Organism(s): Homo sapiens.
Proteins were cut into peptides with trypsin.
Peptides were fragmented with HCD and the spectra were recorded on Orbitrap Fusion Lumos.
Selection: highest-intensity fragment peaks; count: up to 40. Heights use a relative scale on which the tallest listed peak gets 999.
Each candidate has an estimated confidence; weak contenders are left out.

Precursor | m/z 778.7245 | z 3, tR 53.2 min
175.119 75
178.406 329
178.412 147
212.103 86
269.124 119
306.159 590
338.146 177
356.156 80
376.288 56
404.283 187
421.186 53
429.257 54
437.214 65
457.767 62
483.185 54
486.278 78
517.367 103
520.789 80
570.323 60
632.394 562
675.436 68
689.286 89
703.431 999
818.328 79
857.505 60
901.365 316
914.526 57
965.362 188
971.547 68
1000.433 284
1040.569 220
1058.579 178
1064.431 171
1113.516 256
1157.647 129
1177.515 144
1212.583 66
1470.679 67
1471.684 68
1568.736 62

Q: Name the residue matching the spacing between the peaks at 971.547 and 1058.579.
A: It works out to 87.032, which fits serine (S) (residue mass 87.032).

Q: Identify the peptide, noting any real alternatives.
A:
#1 [TMTpro]-VLDAPGGGSVLVM[Oxidation]EHMDMR 99%

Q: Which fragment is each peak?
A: 175.119: y1, 306.159: y2, 421.186: y3, 689.286: y5, 818.328: y6, 965.362: y7, 483.185: y7(2+), 1064.431: y8, 1177.515: y9, 404.283: b1, 517.367: b2, 632.394: b3, 703.431: b4, 857.505: b6, 914.526: b7, 971.547: b8, 1058.579: b9, 1157.647: b10, 901.365: y7-64, 1000.433: y8-64, 1113.516: y9-64, 1212.583: y10-64, 1470.679: y14-64, 1040.569: b9-18, 376.288: a1, 675.436: a4, 212.103: internal PGG, 269.124: internal PGGG, 356.156: internal PGGGS, 1471.684: y14-64 isotope

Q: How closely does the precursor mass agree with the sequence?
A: Theory gives m/z 778.7240; the error is then +0.6 ppm.

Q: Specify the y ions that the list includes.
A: y1, y2, y3, y5, y6, y7, y8 and y9.

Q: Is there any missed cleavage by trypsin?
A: No.

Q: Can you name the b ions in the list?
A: b1, b2, b3, b4, b6, b7, b8, b9 and b10.